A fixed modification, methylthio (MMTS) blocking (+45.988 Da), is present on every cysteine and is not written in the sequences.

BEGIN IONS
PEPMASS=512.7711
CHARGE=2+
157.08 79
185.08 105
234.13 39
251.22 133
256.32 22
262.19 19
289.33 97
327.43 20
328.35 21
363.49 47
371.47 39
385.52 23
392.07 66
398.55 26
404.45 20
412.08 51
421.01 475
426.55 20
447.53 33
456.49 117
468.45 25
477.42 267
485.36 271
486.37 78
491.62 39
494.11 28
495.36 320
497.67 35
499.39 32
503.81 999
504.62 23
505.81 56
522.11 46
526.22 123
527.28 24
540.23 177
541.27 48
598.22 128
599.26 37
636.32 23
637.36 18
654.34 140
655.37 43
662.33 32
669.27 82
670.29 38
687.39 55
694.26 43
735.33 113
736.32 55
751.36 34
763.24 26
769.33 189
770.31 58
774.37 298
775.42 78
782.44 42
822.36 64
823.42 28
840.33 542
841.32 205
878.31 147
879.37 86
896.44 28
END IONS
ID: ALADKYTDK
How sure: confident, 99%
Next best: none close
PTMs: none | Elemental formula: C45H73N11O16 | Calculated mass: 1023.5237 Da | Precursor mass error: +3.9 ppm | Bonds covered: 8 of 8 | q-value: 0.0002 | Organism: Bemisia tabaci | Neutral mass: 1023.528 Da
Ion assignments:
- 157.08: a2
- 185.08: b2
- 262.19: y2
- 421.01: y7++
- 477.42: y8++
- 499.39: b5
- 503.81: precursor-H2O++
- 526.22: y4
- 527.28: y4 isotope
- 636.32: y5-H2O
- 654.34: y5
- 655.37: y5 isotope
- 662.33: b6
- 735.33: a7
- 751.36: y6-H2O
- 769.33: y6
- 770.31: y6 isotope
- 822.36: y7-H2O
- 840.33: y7
- 841.32: y7 isotope
- 878.31: b8
- 879.37: b8 isotope

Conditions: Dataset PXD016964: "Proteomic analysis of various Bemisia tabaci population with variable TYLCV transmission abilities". The sample originates from Bemisia tabaci. Experimental condition: material: whole adult insects; medium: cotton seedlings. Proteolytic enzyme: trypsin. Spectra were acquired on LTQ Orbitrap Velos. The fragment scans are low resolution (about ±0.5 m/z).